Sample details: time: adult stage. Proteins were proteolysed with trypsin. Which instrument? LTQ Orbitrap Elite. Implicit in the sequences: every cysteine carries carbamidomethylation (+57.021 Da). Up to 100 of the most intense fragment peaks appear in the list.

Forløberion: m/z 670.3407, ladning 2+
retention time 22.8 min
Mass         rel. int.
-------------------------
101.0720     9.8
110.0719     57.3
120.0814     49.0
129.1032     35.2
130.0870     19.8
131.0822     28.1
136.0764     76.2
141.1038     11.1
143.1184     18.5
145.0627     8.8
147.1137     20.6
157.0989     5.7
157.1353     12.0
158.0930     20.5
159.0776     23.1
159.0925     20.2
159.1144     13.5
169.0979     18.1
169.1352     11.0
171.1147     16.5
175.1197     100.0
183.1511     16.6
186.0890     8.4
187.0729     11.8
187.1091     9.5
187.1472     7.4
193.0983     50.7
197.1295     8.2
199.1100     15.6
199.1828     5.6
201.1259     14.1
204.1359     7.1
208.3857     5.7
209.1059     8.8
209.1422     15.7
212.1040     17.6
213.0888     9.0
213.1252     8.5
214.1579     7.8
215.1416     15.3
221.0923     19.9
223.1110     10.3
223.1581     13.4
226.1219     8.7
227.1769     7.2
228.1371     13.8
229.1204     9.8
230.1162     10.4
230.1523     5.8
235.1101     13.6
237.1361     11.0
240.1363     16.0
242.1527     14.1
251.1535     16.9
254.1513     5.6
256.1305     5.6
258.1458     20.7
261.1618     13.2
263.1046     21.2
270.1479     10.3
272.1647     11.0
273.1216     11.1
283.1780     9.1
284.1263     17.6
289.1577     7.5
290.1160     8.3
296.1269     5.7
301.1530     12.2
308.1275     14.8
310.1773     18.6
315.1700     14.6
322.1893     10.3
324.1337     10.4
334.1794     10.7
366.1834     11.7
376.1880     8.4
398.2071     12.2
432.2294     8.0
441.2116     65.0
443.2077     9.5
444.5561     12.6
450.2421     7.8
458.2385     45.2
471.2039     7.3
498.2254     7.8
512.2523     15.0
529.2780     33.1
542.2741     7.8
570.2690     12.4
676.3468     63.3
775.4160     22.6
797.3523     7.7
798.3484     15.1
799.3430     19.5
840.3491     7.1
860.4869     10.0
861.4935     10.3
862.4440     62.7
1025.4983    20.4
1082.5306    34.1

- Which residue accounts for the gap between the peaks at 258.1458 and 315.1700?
  Between the peaks lies a gap of 57.0242, matching glycine (G), for which the residue mass is 57.0215.

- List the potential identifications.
  SGLGYSVFAPADR (99%)

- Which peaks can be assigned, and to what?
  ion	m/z
immonium F	120.0814
immonium Y	136.0764
b2	145.0627
y1-NH3	158.0930
y1	175.1197
internal GLG	228.1371
a3	230.1523
b3-H2O	240.1363
b3	258.1458
y2-NH3	273.1216
internal PAD	284.1263
internal GYS-H2O	290.1160
internal GYS	308.1275
b4	315.1700
internal LGY	334.1794
y4-NH3	441.2116
y4	458.2385
y5-NH3	512.2523
y5	529.2780
y6	676.3468
y7	775.4160
y8	862.4440
y9	1025.4983
y10	1082.5306

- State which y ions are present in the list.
  y1, y4, y5, y6, y7, y8, y9 and y10.